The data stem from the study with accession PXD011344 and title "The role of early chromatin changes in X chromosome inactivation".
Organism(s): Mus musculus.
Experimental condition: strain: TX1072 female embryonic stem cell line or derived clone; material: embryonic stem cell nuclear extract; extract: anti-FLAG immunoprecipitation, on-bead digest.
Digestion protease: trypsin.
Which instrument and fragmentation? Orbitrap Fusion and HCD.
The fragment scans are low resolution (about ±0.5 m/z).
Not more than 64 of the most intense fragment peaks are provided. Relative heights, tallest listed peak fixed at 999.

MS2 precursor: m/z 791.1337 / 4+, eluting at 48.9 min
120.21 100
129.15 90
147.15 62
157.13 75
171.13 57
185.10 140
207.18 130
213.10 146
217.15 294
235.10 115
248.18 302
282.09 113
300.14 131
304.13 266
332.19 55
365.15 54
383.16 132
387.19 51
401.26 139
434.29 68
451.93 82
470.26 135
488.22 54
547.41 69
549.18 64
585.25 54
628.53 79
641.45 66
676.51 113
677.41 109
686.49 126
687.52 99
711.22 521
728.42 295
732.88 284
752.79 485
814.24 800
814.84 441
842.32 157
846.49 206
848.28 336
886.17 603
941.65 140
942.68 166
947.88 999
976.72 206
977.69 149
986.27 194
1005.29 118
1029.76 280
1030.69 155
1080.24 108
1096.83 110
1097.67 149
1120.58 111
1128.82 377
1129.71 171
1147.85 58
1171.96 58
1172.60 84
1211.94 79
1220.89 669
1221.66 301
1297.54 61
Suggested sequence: FSSPDSTPSPTSSLSSEDKQHLAVELADTK (prob. 99%)
Modified residues: none | Elemental formula: C134H213N35O53 | Calculated monoisotopic mass: 3160.5048 Da | Matched intensity: 61% | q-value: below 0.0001 | Protein's organism: Mus musculus | Stretches of unproven order: F1-S2, P4-T7, S15-E17, D18-Q20, H21-L22, A23-V24, A27-D28
Explained peaks: 147.15 -> y1 | 248.18 -> y2 | 434.29 -> y4 | 547.41 -> y5 | 676.51 -> y6 | 846.49 -> y8 | 1096.83 -> y10 | 549.18 -> y10 2+ | 886.17 -> y16 2+ | 942.68 -> y17 2+ | 986.27 -> y18 2+ | 1029.76 -> y19 2+ | 1080.24 -> y20 2+ | 1128.82 -> y21 2+ | 752.79 -> y21 3+ | 1171.96 -> y22 2+ | 1220.89 -> y23 2+ | 814.24 -> y23 3+ | 947.88 -> y27 3+ | 976.72 -> y28 3+ | 235.10 -> b2 | 848.28 -> b17 2+ | 129.15 -> y1-H2O | 217.15 -> b2-H2O | 304.13 -> b3-H2O | 401.26 -> b4-H2O | 207.18 -> a2 | 941.65 -> y9-H2O or y27-H2O 3+ | 120.21 -> imm F